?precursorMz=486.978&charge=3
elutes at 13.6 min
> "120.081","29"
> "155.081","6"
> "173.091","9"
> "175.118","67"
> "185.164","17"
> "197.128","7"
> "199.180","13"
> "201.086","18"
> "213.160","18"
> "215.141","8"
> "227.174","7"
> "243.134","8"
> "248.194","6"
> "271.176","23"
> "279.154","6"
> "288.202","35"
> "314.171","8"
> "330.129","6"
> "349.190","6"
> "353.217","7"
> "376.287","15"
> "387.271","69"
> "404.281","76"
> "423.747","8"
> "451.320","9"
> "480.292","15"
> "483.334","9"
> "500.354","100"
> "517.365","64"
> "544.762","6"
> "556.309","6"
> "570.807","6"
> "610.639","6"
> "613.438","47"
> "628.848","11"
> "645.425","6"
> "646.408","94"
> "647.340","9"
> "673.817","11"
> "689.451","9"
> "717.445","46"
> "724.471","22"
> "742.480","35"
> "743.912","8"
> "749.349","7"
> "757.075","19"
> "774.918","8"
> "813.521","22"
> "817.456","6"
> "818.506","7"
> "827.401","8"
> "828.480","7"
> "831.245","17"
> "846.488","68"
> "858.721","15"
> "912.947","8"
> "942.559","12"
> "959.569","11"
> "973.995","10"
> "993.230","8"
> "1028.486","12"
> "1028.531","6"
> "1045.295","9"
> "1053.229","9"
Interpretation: [TMTpro]-VLEAELLVLR
P(correct): 0.99
Modified residues: a TMTpro tag on the N-terminus; Elemental formula: C61[13C]7H120N14[15N]2O18; Calculated mass: 1457.9142 Da; Intensity explained: 74%; Bonds covered: 9 of 9; From protein: Neurofilament light polypeptide (NEFL, P07196); Protein positions: 117-126; Measured neutral mass: 1457.912 Da; Order taken from the database: none
Peak labels:
> "120.081","29" = n/a
> "155.081","6" = n/a
> "173.091","9" = internal EA-28
> "175.118","67" = y1
> "185.164","17" = internal LV-28
> "197.128","7" = n/a
> "199.180","13" = internal LL-28
> "201.086","18" = internal EA
> "213.160","18" = internal LV
> "215.141","8" = internal LE-28
> "227.174","7" = internal LL
> "243.134","8" = internal LE
> "248.194","6" = n/a
> "271.176","23" = y2-17
> "279.154","6" = n/a
> "288.202","35" = y2
> "314.171","8" = internal LEA
> "330.129","6" = internal EAE
> "349.190","6" = n/a
> "353.217","7" = n/a
> "376.287","15" = a1
> "387.271","69" = y3
> "404.281","76" = b1
> "423.747","8" = n/a
> "451.320","9" = n/a
> "480.292","15" = n/a
> "483.334","9" = n/a
> "500.354","100" = y4
> "517.365","64" = b2
> "544.762","6" = n/a
> "556.309","6" = n/a
> "570.807","6" = n/a
> "610.639","6" = n/a
> "613.438","47" = y5
> "628.848","11" = n/a
> "645.425","6" = n/a
> "646.408","94" = b3
> "647.340","9" = n/a
> "673.817","11" = n/a
> "689.451","9" = a4
> "717.445","46" = b4
> "724.471","22" = y6-18
> "742.480","35" = y6
> "743.912","8" = n/a
> "749.349","7" = n/a
> "757.075","19" = n/a
> "774.918","8" = n/a
> "813.521","22" = y7
> "817.456","6" = n/a
> "818.506","7" = n/a
> "827.401","8" = n/a
> "828.480","7" = b5-18
> "831.245","17" = n/a
> "846.488","68" = b5
> "858.721","15" = n/a
> "912.947","8" = n/a
> "942.559","12" = y8
> "959.569","11" = b6
> "973.995","10" = n/a
> "993.230","8" = n/a
> "1028.486","12" = n/a
> "1028.531","6" = n/a
> "1045.295","9" = n/a
> "1053.229","9" = n/a

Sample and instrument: Sample origin: Homo sapiens. The sample: run type: fraction series; material: spinal cord tissue; extract: high-pH reversed-phase peptide fraction; fraction: 06. Proteolysis: trypsin. The measurements used Orbitrap Astral as the mass spectrometer and HCD for fragmentation.